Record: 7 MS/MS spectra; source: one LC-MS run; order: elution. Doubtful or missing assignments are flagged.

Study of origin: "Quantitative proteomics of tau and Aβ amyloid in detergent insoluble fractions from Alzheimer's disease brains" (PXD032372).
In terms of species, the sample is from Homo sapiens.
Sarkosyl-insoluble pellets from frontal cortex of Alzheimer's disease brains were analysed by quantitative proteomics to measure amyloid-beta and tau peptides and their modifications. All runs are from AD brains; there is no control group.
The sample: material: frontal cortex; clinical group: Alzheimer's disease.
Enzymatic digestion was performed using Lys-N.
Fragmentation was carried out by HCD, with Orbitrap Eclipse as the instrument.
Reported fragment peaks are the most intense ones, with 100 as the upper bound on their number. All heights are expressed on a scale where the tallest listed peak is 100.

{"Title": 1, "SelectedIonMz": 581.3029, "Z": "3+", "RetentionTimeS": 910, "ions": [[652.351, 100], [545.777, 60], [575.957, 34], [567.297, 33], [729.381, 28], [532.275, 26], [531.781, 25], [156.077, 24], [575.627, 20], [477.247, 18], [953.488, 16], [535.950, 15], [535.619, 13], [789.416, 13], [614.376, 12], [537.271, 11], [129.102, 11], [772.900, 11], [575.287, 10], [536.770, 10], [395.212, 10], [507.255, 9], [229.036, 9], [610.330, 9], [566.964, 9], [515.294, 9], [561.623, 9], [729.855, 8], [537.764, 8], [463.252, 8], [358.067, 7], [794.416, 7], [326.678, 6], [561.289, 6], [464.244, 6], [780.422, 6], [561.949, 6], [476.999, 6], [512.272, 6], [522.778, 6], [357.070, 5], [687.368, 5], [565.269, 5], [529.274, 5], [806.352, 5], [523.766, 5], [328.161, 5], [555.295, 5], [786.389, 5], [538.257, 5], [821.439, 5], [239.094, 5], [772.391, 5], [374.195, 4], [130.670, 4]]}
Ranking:
1. KRGSGKDSHHPARTAH (prob. 90%)
Monoisotopic mass: 1740.8880 Da
Protein's organism: Homo sapiens
Specificity: one end was not made by the enzyme
Order not fixed by the main ion series: K1-K6, S8-H9, A12-R13, T14-A15
Ions assigned: 652.351: y6, 545.777: b10++, 575.957: precursor-NH3+++ 13C, 156.077: y1, 575.627: precursor-NH3+++, 477.247: b9++, 953.488: b9, 789.416: y7, 614.376: b6, 537.271: b10-NH3++, 536.770: b10-H2O++, 395.212: y7++, 507.255: y9++, 326.678: y6++, 328.161: y3, 555.295: y5, 772.391: y7-NH3

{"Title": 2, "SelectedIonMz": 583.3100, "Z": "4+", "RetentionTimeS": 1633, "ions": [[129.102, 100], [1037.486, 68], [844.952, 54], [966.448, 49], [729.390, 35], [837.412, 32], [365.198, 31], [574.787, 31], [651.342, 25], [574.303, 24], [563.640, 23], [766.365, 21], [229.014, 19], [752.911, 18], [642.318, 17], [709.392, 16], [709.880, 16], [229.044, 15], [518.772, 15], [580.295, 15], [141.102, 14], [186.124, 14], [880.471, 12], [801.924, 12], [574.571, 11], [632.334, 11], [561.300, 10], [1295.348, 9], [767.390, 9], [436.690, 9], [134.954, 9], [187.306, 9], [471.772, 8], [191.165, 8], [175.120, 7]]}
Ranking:
1. KE[Carbamidomethyl]NAAAPSPVRAPAPSPAKEER (prob. 15%)
2. K[Carbamidomethyl]ENAAAPSPVRAPAPSPAKEER (prob. 15%)
Ions assigned (first sequence): 844.952: y16++, 729.390: y6, 365.198: y6++, 563.640: y16+++, 752.911: y14++, 642.318: b6, 709.392: b14++, 880.471: y17++, 632.334: y5, 561.300: y4, 175.120: y1

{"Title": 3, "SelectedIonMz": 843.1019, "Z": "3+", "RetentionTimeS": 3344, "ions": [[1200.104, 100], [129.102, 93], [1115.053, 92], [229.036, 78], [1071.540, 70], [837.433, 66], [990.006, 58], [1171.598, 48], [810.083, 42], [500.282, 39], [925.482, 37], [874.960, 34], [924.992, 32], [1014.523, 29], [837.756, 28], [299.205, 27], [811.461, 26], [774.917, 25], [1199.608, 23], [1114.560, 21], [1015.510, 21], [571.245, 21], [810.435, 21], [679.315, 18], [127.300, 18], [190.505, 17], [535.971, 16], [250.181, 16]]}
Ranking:
1. KGLSYETAENPRPVGQ[Deamidated]LADRPEV (prob. 40%)
2. KGLSYETAEN[Deamidated]PRPVGQLADRPEV (prob. 25%)
Ions assigned (first sequence): 1200.104: y22++, 1115.053: y20++, 1071.540: y19++, 837.433: precursor-NH3+++, 990.006: y18++, 1171.598: y21++, 500.282: y4, 925.482: y17++, 874.960: y16++, 1014.523: b19++, 299.205: b3, 774.917: y14++

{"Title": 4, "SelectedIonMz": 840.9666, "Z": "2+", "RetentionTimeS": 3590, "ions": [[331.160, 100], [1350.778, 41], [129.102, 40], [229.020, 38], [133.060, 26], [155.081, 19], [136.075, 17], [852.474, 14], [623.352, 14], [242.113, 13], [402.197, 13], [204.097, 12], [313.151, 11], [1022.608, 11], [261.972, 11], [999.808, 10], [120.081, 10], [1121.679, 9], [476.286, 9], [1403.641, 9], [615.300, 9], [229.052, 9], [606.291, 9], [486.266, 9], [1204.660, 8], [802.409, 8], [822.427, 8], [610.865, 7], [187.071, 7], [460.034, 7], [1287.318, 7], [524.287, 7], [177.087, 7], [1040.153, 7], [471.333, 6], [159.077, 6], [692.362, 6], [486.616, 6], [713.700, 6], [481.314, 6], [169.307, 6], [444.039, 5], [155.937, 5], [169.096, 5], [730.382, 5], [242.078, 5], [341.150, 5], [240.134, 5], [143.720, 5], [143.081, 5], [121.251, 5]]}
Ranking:
1. KLASVPAGGAVAVSAAPGSA (prob. 90%)
Monoisotopic mass: 1679.9206 Da
Protein's organism: Homo sapiens
Specificity: one end was not made by the enzyme
Order not fixed by the main ion series: K1-V11, S14-A15, P17-G18, S19-A20
Ions assigned: 331.160: y4, 1350.778: b16, 242.113: int(PGS), 402.197: y5, 313.151: y4-H2O, 1022.608: b12, 1121.679: b13, 476.286: b11++, 177.087: y2, 159.077: y2-H2O, 481.314: b5-H2O, 730.382: y9, 240.134: int(AAP)

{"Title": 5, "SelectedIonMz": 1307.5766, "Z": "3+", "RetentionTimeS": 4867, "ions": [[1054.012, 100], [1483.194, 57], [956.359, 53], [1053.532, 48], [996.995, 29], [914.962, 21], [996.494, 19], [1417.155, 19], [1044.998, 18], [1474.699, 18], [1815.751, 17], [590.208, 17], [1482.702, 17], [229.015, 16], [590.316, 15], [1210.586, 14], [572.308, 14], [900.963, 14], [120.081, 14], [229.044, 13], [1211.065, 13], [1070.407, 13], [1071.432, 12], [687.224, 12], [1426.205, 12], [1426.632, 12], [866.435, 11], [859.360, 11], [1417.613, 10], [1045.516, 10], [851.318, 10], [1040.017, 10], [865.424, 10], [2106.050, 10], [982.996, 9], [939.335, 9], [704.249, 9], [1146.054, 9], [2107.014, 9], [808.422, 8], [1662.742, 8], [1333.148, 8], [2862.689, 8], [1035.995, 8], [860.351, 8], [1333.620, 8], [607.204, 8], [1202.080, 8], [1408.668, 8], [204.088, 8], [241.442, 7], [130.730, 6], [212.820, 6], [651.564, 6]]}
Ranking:
1. KSATTTPSGSPRTSQQNVYN[Deamidated]PSEGSTWNPFDDDNFS (prob. 90%)
Monoisotopic mass: 3919.7045 Da
Protein's organism: Homo sapiens
Order not fixed by the main ion series: K1-T6, P7-N17, P21-S22, G24-W27, P29-D31, D32-S36
Ions assigned: 1054.012: b20++, 1483.194: b28++, 956.359: y8, 996.995: b19++ 13C, 914.962: b18++, 996.494: b19++, 1417.155: b27-H2O++, 1044.998: b20-H2O++, 590.208: int(PFDDD), 590.316: b6, 1210.586: b23++, 572.308: b6-H2O, 120.081: immonium F, 1070.407: y9, 865.424: b17++, 939.335: y8-NH3, 704.249: int(PFDDDN), 1146.054: b22++, 2107.014: b20, 1662.742: b31++, 1202.080: b23-NH3++

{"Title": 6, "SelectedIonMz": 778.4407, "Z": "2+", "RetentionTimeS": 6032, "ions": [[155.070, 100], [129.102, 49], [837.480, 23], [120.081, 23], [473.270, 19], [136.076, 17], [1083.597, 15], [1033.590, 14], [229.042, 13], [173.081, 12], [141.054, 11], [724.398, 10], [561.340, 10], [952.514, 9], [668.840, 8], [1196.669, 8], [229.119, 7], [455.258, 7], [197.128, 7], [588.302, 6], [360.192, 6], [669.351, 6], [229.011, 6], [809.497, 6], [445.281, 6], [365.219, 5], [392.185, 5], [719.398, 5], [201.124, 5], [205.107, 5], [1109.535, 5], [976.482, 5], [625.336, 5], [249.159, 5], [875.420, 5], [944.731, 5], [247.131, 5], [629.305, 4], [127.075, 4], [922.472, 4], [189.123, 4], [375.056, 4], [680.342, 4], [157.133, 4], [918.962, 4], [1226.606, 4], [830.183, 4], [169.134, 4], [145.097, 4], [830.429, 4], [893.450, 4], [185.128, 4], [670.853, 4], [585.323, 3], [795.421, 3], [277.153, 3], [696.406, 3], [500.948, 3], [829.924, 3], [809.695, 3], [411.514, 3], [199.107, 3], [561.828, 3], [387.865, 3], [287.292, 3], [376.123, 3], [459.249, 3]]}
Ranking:
1. KSSAVPPGLPVYLDL (prob. 90%)
Monoisotopic mass: 1554.8657 Da
Protein's organism: Homo sapiens
Specificity: one end was not made by the enzyme
Order not fixed by the main ion series: K1-V5, P6-G8, P10-V11, D14-L15
Ions assigned: 837.480: b9, 473.270: b5, 136.076: immonium Y, 1083.597: y10, 1033.590: b11, 724.398: b8, 561.340: int(PPGLPV), 1196.669: b12, 229.119: y2-H2O, 455.258: b5-H2O, 588.302: int(PVYLD), 360.192: int(PVY), 365.219: int(AVPP), 719.398: y6, 247.131: y2, 696.406: a8, 199.107: b2-NH3, 459.249: b10-NH3++

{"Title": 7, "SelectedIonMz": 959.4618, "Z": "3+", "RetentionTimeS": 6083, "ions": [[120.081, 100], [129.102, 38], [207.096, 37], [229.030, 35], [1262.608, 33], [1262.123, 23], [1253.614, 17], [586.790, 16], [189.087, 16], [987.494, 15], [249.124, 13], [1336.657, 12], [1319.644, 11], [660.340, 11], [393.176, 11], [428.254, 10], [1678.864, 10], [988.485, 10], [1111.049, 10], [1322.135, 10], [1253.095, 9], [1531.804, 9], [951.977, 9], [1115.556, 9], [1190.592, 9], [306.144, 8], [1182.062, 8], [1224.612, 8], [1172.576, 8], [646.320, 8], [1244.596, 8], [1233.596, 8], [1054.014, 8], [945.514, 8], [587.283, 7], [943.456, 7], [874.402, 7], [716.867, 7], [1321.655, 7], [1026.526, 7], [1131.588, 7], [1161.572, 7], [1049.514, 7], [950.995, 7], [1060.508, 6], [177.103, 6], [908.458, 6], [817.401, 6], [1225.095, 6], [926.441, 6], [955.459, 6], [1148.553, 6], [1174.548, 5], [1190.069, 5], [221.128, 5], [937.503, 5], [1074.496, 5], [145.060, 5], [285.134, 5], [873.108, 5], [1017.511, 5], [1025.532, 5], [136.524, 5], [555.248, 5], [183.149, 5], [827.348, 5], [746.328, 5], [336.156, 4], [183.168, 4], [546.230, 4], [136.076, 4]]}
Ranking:
1. KLADQC[Carbamidomethyl]TGLQGFLVFHSFGGGTGSGFTS (prob. 99%)
Monoisotopic mass: 2875.3599 Da
Specificity: one end was not made by the enzyme
Order not fixed by the main ion series: K1-D4, Q5-T7, T27-S28
Ions assigned: 120.081: immonium F, 207.096: y2, 1262.123: b25++, 1253.614: b25-NH3++, 586.790: b11++, 189.087: y2-H2O, 987.494: b9, 249.124: int(FT), 1319.644: b12, 393.176: y4-H2O, 428.254: b4, 1678.864: b15, 1111.049: b21++, 1253.095: b25-H2O++, 1531.804: b14, 951.977: b17++, 1115.556: b10, 306.144: int(GFT), 1224.612: b24-H2O++, 1172.576: b11, 1233.596: b24++, 1054.014: b19++, 943.456: b17-NH3++, 874.402: b8, 716.867: b13++, 1161.572: b22++, 908.458: b16++, 817.401: b7, 1225.095: b24-NH3++, 1190.069: b23++, 221.128: int(FT-CO), 145.060: int(GS), 285.134: int(FH), 1025.532: b18++, 555.248: y6, 827.348: y10, 336.156: y3-H2O